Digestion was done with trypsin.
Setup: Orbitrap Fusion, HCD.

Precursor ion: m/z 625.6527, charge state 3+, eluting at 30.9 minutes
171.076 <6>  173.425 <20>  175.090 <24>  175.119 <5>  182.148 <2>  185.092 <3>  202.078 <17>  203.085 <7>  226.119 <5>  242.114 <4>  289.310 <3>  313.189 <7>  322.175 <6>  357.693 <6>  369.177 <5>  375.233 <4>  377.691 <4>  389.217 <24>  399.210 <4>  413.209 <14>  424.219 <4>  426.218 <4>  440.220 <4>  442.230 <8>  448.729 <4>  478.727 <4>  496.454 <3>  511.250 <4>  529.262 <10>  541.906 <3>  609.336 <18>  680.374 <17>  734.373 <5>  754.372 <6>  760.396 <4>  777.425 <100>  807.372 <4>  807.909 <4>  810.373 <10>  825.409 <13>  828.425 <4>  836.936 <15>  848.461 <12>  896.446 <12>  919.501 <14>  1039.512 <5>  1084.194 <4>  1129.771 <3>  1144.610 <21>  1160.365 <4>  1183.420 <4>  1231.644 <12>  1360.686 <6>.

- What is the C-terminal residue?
  R, arginine.

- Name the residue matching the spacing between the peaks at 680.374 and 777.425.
  Here the gap is 97.051, a match for proline (P) with its residue mass of 97.053.

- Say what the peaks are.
  175.090 a2, 175.119 y1, 185.092 internal PS, 203.085 b2, 226.119 internal PQ, 313.189 internal PSK, 375.233 y3, 389.217 y7++, 442.230 internal PSKE, 478.727 b9++, 529.262 internal PSKES, 609.336 y5, 680.374 y6, 760.396 y7-NH3, 777.425 y7, 828.425 y16-NH3++, 836.936 y16++, 848.461 y8, 919.501 y9, 1144.610 y11, 1231.644 y12, 1360.686 y13

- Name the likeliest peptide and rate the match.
  * AMPSKESPQAAPASFSLR (prob. 0.99)